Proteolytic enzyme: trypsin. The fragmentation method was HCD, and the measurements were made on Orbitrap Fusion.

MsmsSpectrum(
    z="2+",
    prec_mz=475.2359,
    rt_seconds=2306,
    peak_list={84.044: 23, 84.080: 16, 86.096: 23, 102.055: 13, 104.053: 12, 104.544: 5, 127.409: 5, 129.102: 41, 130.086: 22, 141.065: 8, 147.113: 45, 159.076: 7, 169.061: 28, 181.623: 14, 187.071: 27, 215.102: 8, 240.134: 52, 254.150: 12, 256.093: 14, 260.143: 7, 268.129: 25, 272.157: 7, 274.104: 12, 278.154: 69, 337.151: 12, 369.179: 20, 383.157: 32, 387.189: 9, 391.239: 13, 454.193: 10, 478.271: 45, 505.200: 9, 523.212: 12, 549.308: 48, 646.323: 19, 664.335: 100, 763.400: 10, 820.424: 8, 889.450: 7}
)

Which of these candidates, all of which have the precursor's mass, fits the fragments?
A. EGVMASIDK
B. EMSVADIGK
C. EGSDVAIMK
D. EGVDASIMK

Best fit: D
b and y ions that find a matching peak: 5 for A, 2 for B, 7 for C and 9 for D.

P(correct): 0.99
Peak identities:
m/z 147.113: y1
m/z 278.154: y2
m/z 391.239: y3
m/z 478.271: y4
m/z 549.308: y5
m/z 664.335: y6
m/z 763.400: y7
m/z 820.424: y8
m/z 187.071: b2
m/z 129.102: y1-H2O
m/z 130.086: y1-NH3
m/z 260.143: y2-H2O
m/z 646.323: y6-H2O
m/z 169.061: b2-H2O
m/z 268.129: b3-H2O
m/z 383.157: b4-H2O
m/z 454.193: b5-H2O
m/z 102.055: a1
m/z 159.076: a2
m/z 215.102: int. VD
m/z 256.093: int. DAS-H2O
m/z 274.104: int. DAS
m/z 387.189: int. DASI
m/z 84.044: imm. E-H2O
m/z 84.080: imm. K-NH3
m/z 86.096: imm. L/I
m/z 104.053: imm. M